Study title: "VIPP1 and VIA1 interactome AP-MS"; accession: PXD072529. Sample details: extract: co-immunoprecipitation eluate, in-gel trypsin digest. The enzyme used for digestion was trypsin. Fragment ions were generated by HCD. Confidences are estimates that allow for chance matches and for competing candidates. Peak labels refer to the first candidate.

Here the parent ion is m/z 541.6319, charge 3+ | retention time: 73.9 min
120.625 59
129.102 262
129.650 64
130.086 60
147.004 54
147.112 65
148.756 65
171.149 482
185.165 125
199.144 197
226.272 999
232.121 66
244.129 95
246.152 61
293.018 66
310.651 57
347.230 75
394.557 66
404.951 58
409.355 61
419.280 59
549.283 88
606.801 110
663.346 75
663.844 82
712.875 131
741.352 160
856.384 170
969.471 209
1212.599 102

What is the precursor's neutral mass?
1621.874 Da, which is the difference m/z − 1.00728 multiplied by 3.

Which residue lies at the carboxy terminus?
K, that is, lysine.

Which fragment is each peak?
147.11 [y1 +K], 347.23 [y3 +SL], 741.35 [y6 +YC(cam)A], 856.38 [y7 +D], 969.47 [y8 +L], 549.28 [y9++ +K], 1212.60 [y10 +D], 606.80 [y10++], 663.35 [y11++ +L], 712.88 [y12++ +V], 199.14 [b2 +VV], 129.10 [y1-H2O], 130.09 [y1-NH3], 171.15 [a2], 244.13 [internal-DK], 663.84 [y11++ 13C]

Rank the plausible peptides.
VVVLDKLDYC(cam)ASLK, probability 0.99

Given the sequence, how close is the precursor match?
A theoretical m/z of 541.6323 puts the error at -0.7 ppm.